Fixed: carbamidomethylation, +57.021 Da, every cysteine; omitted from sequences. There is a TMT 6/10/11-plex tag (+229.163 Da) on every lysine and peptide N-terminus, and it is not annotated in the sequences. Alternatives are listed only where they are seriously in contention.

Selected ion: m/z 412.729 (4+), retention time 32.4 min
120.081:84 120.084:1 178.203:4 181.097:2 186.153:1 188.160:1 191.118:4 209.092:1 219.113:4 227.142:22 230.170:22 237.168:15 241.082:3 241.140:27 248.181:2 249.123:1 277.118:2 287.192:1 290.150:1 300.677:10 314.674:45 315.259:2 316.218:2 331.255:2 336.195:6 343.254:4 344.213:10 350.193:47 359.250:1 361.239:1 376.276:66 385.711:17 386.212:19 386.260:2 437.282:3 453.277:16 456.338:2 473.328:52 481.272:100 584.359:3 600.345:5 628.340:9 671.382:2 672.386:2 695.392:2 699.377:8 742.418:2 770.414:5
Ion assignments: y1 +K at 376.28, y2 +P at 473.33, y2^2 at 237.17, b1 +G at 287.19, b2 +G at 344.21, b3 +H at 481.27, b3^2 at 241.14, b4 +F at 628.34, b4^2 at 314.67, b5 +A at 699.38, b5^2 at 350.19, b6 +A at 770.41, b6^2 at 385.71, y1-17 at 359.25, y3-18 at 584.36, a2 at 316.22, a3 at 453.28, a4 at 600.35, a5 at 671.38, a6 at 742.42, internal-FA-28 at 191.12, internal-FA at 219.11, internal-FE-28 at 249.12, internal-FE at 277.12, internal-FAA at 290.15, imm(F) at 120.08, intact tag at 230.17
Best match: GGHFAAFEEPK 99%
Modifications: only the fixed ones
Molecular formula: C71[13C]8H116N16[15N]2O20
Monoisotopic mass: 1646.8822 Da
Matched intensity: 86%
Source protein: Epoxide hydrolase 1 (Ephx1, Q9D379)
Position in protein: 429-439
Measured neutral mass: 1646.887 Da
Stretches of unproven order: F7-E9

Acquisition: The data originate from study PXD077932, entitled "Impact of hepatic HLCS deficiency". Sample organism: Mus musculus. Sample details: run type: fraction series; material: liver; genotype: Hlcs floxed; time: 24 h fasted; tmt mix: eGFP-injected control and iCre-injected Hlcs liver knockout; fraction: 2. The digesting enzyme was trypsin. The instrument in this experiment was Orbitrap Fusion Lumos; ions were fragmented by HCD.